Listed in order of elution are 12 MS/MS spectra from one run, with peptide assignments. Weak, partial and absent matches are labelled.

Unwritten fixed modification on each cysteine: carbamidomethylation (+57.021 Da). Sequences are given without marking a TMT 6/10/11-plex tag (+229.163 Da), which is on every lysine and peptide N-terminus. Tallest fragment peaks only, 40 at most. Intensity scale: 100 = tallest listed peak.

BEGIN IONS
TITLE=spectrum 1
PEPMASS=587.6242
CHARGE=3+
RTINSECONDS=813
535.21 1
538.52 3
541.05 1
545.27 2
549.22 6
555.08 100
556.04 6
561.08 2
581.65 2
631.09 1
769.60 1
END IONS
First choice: RDKSEEES[Phospho]SR (0.30); alternatively RDKSEEESS[Phospho]R (0.25); alternatively RDKS[Phospho]EEESSR (0.05)
Precursor neutral mass: 1759.851 Da
Interpreted peaks for the leading candidate: parent-H3PO4 3+ at 555.08

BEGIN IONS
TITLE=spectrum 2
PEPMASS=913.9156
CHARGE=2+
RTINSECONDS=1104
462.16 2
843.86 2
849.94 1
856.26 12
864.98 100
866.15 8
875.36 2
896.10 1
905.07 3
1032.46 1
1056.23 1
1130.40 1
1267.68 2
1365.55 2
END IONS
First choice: S[Phospho]GSRPQSPSGDAESR (0.15); alternatively GTLGSSGSSGGS[Phospho]HPSSR (0.10); alternatively GTLGSSGSS[Phospho]GGSHPSSR (0.10); alternatively GTLGSSGSSGGSHPSS[Phospho]R (0.05)
Precursor neutral mass: 1825.817 Da
Interpreted peaks for the leading candidate: y4 at 462.16 | parent-H3PO4 2+ at 864.98 | b11-H3PO4 at 1267.68 | b11 at 1365.55

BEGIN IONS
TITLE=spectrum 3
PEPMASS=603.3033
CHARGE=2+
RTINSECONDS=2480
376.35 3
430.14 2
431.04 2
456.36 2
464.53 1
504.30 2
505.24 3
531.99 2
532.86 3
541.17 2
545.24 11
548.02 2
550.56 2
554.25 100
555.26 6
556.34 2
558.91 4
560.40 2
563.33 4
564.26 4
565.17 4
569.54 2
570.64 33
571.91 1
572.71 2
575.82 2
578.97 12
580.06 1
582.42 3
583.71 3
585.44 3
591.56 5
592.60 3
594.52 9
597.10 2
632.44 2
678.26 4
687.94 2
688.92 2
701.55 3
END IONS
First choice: MS[Phospho]SSGAK (0.85); alternatively MSS[Phospho]SGAK (0.10)
Modifications: phosphorylation on S2
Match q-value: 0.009
Protein: 2',3'-cyclic-nucleotide 3'-phosphodiesterase (Cnp, P16330)
Precursor neutral mass: 1204.592 Da
Interpreted peaks for the leading candidate: y1 at 376.35 | y3 at 504.30 | parent-H3PO4 2+ at 554.25 | parent-H2O 2+ at 594.52

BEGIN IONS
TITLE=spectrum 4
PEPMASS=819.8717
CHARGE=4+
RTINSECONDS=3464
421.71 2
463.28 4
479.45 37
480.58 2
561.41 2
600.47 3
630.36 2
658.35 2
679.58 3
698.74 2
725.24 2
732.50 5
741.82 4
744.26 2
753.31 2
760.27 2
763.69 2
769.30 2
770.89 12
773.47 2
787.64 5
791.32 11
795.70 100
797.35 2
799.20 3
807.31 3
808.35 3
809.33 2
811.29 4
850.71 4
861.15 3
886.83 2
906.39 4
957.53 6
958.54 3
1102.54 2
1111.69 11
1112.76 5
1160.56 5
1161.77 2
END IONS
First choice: DTDSTGS[Phospho]PDRDGMQPSPHEPPYHSK (0.55); alternatively DTDSTGSPDRDGMQPS[Phospho]PHEPPYHSK (0.15); alternatively DTDS[Phospho]TGSPDRDGMQPSPHEPPYHSK (0.10)
Protein: SH3-containing GRB2-like protein 3-interacting protein 1 (Sgip1, Q8VD37)
Precursor neutral mass: 3275.458 Da
Interpreted peaks for the leading candidate: y2 at 463.28 | y6 2+ at 479.45 | y3 at 600.47 | parent-H3PO4 4+ at 795.70 | y6 at 957.53 | y6 M+1 at 958.54 | b19-H3PO4 2+ at 1111.69

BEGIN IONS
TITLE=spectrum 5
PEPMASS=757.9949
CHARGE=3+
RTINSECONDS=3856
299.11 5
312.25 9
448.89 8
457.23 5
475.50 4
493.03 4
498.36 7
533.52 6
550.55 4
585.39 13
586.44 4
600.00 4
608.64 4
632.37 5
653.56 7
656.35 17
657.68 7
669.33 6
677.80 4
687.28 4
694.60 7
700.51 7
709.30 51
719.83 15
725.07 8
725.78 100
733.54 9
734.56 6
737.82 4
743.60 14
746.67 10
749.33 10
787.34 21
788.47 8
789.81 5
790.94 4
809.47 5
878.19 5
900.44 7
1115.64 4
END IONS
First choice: SGPS[Phospho]GNSCTSQLMASGEHR (0.45); alternatively S[Phospho]GPSGNSCTSQLMASGEHR (0.40); alternatively SGPSGNS[Phospho]CTSQLMASGEHR (0.10)
Protein: Phosphatidylinositol 4-phosphate 5-kinase type-1 alpha (Pip5k1a, P70182)
Precursor neutral mass: 2270.963 Da
Interpreted peaks for the leading candidate: y2 at 312.25 | b7 2+ at 448.89 | y4 at 498.36 | y5 at 585.39 | y5 M+1 at 586.44 | y6 at 656.35 | b11-H2O 2+ at 677.80 | b12-H3PO4 2+ at 694.60 | parent-H3PO4 3+ at 725.78 | b12 2+ at 743.60 | y7 at 787.34 | y7 M+1 at 788.47 | y8 at 900.44 | y10 at 1115.64

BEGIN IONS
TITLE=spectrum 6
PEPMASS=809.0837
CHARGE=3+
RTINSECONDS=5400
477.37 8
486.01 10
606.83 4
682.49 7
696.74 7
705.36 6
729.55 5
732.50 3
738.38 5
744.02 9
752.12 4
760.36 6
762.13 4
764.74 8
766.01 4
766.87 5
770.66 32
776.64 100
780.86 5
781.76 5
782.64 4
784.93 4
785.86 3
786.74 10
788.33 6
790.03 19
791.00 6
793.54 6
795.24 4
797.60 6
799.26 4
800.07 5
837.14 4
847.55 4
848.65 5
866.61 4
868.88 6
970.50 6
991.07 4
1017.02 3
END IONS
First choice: SEDRPSS[Phospho]PQVSVAAVETK (0.65); alternatively SEDRPS[Phospho]SPQVSVAAVETK (0.15); alternatively S[Phospho]EDRPSSPQVSVAAVETK (0.10)
Precursor neutral mass: 2424.229 Da
Interpreted peaks for the leading candidate: y2 at 477.37 | b7-H3PO4 2+ at 486.01 | y4 at 705.36 | b12 2+ at 790.03 | y6 at 847.55 | b7-H3PO4 at 970.50

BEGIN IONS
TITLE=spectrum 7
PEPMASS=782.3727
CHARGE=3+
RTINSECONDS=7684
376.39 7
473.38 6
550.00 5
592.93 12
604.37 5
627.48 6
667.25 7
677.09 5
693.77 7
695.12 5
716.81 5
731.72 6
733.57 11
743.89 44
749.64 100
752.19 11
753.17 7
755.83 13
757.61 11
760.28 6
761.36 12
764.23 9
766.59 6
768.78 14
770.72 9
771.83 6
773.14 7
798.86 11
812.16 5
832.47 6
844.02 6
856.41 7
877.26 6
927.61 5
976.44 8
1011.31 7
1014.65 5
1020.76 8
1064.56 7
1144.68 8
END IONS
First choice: SGLGLGAASAS[Phospho]TSGSGPADSVMR (0.25); alternatively SGLGLGAASAST[Phospho]SGSGPADSVMR (0.15); alternatively SGLGLGAASASTS[Phospho]GSGPADSVMR (0.10); alternatively SGLGLGAAS[Phospho]ASTSGSGPADSVMR (0.05)
Precursor neutral mass: 2344.096 Da
Interpreted peaks for the leading candidate: b12-H3PO4 2+ at 592.93 | parent-H3PO4 3+ at 749.64 | b15 2+ at 757.61 | y8 at 832.47 | b8 at 856.41 | b19 2+ at 927.61 | y10 at 976.44 | b10 at 1014.65 | b21 2+ at 1020.76

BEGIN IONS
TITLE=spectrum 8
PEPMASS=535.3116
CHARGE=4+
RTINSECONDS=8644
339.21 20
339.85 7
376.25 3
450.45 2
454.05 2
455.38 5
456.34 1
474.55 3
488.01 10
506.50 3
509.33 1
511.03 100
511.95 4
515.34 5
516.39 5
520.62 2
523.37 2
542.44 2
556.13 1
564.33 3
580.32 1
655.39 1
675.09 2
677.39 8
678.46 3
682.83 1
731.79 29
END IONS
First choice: ATLPS[Phospho]PDKLPGFK (0.98)
Modifications: phosphorylation on S5
Protein: Ubiquitin-like modifier-activating enzyme 1 (Uba1, Q02053)
Precursor neutral mass: 2137.217 Da
Interpreted peaks: y4 2+ at 339.21 | y1 at 376.25 | parent-H3PO4 4+ at 511.03 | b3 at 515.34 | y4 at 677.39 | y4 M+1 at 678.46 | b9 2+ at 731.79

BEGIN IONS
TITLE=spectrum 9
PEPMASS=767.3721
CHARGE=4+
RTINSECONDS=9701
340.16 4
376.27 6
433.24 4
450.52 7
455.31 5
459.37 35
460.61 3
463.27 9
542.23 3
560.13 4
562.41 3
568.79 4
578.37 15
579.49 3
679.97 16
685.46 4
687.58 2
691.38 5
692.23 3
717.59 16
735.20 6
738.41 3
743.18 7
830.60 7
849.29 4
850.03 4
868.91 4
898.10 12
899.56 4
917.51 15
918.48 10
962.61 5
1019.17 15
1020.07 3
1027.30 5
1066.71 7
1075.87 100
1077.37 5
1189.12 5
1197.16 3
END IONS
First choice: T[Phospho]PQPCSRPAS[Phospho]PEPELLPELDSK (0.75); alternatively TPQPCS[Phospho]RPAS[Phospho]PEPELLPELDSK (0.20)
Protein: Kinesin-like protein KIF1A (Kif1a, P33173)
Precursor neutral mass: 3065.459 Da
Interpreted peaks for the leading candidate: y1 at 376.27 | y6 2+ at 459.37 | y2 at 463.27 | y3 at 578.37 | y3 M+1 at 579.49 | y10 2+ at 685.46 | b10-H3PO4 2+ at 687.58 | y4 at 691.38 | b13 2+ at 898.10 | y6-H2O at 899.56 | y6 at 917.51 | y6 M+1 at 918.48 | b14 2+ at 962.61 | b15 2+ at 1019.17 | b16 2+ at 1075.87

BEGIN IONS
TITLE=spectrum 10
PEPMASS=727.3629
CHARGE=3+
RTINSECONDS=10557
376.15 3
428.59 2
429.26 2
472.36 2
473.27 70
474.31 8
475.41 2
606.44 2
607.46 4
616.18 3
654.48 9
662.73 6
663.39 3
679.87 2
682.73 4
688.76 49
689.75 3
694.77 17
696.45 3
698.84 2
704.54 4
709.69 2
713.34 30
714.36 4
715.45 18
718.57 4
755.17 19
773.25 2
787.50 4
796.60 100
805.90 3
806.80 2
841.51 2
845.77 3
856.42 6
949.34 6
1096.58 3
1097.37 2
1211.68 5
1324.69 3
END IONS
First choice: GMYDGPVFDLTTT[Phospho]PK (0.95)
Modifications: phosphorylation on T13
Protein: Dihydropyrimidinase-related protein 3 (Dpysl3, Q62188)
Precursor neutral mass: 2179.067 Da
Interpreted peaks: y1 at 376.15 | y2 at 473.27 | y2 M+1 at 474.31 | b9 2+ at 606.44 | y8-H2O 2+ at 607.46 | y8 2+ at 616.18 | y3 at 654.48 | b10 2+ at 662.73 | parent-H3PO4 3+ at 694.77 | b4 at 696.45 | b11-H2O 2+ at 704.54 | b11 2+ at 713.34 | y4 or b12-H2O 2+ at 755.17 | y5 at 856.42 | b7 at 949.34 | b8 at 1096.58 | b9 at 1211.68 | b10 at 1324.69

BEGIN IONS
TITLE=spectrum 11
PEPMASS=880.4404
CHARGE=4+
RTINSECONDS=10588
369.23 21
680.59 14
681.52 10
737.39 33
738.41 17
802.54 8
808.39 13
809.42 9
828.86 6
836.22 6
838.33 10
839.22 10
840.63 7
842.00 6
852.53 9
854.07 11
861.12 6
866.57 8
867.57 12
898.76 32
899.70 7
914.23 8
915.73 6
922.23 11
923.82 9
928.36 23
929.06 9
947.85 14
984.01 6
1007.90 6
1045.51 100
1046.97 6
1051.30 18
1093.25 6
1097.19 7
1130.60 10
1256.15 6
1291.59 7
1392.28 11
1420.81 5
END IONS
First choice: ELSSAVS[Phospho]PPNLHSDTPTFSYASLAGPTIPPR (0.40); alternatively ELSSAVSPPNLHSDT[Phospho]PTFSYASLAGPTIPPR (0.10); alternatively ELSS[Phospho]AVSPPNLHSDTPTFSYASLAGPTIPPR (0.05); alternatively ELS[Phospho]SAVSPPNLHSDTPTFSYASLAGPTIPPR (0.05)
Precursor neutral mass: 3517.732 Da
Interpreted peaks for the leading candidate: y3 at 369.23 | y6 at 680.59 | y7 at 737.39 | y7 M+1 at 738.41 | y8 at 808.39 | y16-H2O 2+ at 828.86 | y16 2+ at 838.33 | y29-H3PO4 3+ at 984.01 | b18-H3PO4 2+ at 1046.97 | b21 2+ at 1256.15 | b10 at 1291.59

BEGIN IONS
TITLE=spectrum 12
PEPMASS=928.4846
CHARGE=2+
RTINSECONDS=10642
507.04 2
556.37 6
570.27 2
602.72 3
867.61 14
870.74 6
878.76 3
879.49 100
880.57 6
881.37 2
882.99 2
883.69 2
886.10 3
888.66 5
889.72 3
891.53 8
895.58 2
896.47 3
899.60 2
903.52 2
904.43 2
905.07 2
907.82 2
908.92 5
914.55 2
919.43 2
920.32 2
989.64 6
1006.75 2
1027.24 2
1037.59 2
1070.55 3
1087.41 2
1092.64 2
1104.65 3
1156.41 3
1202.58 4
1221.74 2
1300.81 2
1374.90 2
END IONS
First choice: YYPVDGYS[Phospho]LLK (0.99)
Modifications: phosphorylation on S8
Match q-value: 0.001
Precursor neutral mass: 1854.955 Da
Interpreted peaks: b2 at 556.37 | b5 at 867.61 | parent-H3PO4 2+ at 879.49 | y6-H3PO4 at 891.53 | y5-H2O at 914.55 | y6 at 989.64 | y7-H3PO4 at 1006.75 | y7 at 1104.65 | y9 at 1300.81

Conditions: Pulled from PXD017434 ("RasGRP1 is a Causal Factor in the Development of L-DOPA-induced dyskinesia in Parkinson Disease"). The sample derives from Mus musculus. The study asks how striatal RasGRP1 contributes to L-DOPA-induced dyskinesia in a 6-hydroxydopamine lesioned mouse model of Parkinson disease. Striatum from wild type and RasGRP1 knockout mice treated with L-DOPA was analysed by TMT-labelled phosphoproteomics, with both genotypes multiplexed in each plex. Experimental condition: material: striatum; treatment: L-DOPA; extract: phosphopeptide enrichment (Fe-NTA). Digestion: trypsin. The mass spectrometer used was Orbitrap Fusion, with CID as the fragmentation method. MS2 resolution: low (0.5 m/z tolerance).